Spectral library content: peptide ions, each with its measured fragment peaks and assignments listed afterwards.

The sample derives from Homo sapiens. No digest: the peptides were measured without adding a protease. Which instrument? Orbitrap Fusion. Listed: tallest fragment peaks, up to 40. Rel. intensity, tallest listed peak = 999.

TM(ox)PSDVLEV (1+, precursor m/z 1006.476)
150.05   111
151.06   136
157.10   103
167.08   61
168.07   41
173.48   55
185.09   114 [b2-CH4SO]
214.05   199
243.13   41
249.09   183 [b2]
282.11   282 [int. PSD-H2O]
300.12   999 [int. PSD]
317.15   39
371.19   397
399.19   559 [int. PSDV]
482.23   47
484.28   148
512.27   294 [int. PSDVL]
530.19   60 [b5-H2O]
548.20   81 [b5]
565.26   63
583.27   91 [b6-CH4SO]
595.31   47
613.32   64
619.28   48 [a6]
623.30   42
629.26   122 [b6-H2O]
641.31   259 [int. PSDVLE]
647.27   343 [b6]
678.34   56
696.36   52 [b7-CH4SO]
740.38   49 [y7-H2O]
742.34   104 [b7-H2O]
758.39   708 [y7]
760.35   368 [b7]
825.40   49 [b8-CH4SO]
871.39   59 [b8-H2O]
889.40   517 [b8]
942.48   101 [p-CH4SO]
988.46   165 [p-H2O]
Match probability: 99%